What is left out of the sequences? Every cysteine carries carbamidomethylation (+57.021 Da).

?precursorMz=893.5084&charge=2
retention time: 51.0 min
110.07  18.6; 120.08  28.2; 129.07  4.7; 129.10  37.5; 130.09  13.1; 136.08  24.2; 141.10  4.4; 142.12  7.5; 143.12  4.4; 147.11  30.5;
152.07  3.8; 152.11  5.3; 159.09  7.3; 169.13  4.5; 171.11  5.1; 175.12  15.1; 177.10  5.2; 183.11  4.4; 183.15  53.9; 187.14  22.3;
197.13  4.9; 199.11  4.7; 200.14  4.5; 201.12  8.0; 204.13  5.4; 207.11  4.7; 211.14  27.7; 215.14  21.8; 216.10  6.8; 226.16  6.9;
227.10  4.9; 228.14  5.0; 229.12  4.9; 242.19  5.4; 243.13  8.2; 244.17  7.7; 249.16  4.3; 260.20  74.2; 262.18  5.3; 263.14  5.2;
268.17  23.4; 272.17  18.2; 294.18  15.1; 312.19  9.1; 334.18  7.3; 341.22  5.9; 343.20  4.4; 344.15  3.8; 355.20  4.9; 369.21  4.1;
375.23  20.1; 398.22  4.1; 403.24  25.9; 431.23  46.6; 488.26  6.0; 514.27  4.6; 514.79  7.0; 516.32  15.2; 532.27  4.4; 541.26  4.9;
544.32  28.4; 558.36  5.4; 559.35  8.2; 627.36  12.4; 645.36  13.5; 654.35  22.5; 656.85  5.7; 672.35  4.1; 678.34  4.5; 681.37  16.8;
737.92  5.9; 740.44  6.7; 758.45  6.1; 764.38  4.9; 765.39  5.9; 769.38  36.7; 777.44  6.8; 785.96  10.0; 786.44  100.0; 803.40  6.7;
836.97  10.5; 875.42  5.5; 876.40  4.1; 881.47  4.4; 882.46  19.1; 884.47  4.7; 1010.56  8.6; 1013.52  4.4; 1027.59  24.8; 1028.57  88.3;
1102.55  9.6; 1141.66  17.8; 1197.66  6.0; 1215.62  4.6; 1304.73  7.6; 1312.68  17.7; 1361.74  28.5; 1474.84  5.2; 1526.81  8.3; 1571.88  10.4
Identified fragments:
y1: 147.11
y2: 260.20
y3: 375.23
y5: 559.35
y9: 1028.57
y9^2+: 514.79
y10: 1141.66
y11: 1304.73
y12: 1361.74
y12^2+: 681.37
y13: 1474.84
y13^2+: 737.92
y14: 1571.88
y14^2+: 786.44
y15^2+: 836.97
b2: 215.14
b3: 312.19
b6: 645.36
b7: 758.45
b14: 1526.81
y1-18: 129.10
y1-17: 130.09
y2-18: 242.19
y9-18: 1010.56
y14-18^2+: 777.44
b2-18: 197.13
b3-18: 294.18
b6-18: 627.36
b7-18: 740.44
a2: 187.14
int(IG-28): 143.12
int(IG): 171.11
int(PI-28): 183.15
int(TP): 199.11
int(LN(+0.98)-28): 201.12
int(PI): 211.14
int(PK): 226.16
int(LN(+0.98)): 229.12
int(PIG): 268.17
int(IGY): 334.18
int(PKE): 355.20
int(TPIG): 369.21
int(PIGY): 431.23
int(PKEDA): 541.26
int(PIGYI): 544.32
int(PKEDAL): 654.35
imm Y: 136.08
Ranked matches:
* LTPIGYIPKEDALN(+0.98)LK: 99%
Mods: deamidation on N14; Calculated mass: 1784.9924 Da; Mass error: +5.5 ppm; Share of listed intensity explained: 67%; Backbone bonds with an ion: 11 of 15; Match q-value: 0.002; Protein: Phosphoenolpyruvate carboxykinase, cytosolic [GTP] (PCK1, P35558); Organism: Homo sapiens; Precursor neutral mass: 1785.002 Da; Residues whose order the peaks leave open: P8-D11, A12-L13

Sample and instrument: The sample is from Homo sapiens. The enzyme used for digestion was trypsin. Instrument and fragmentation method: Q Exactive, HCD.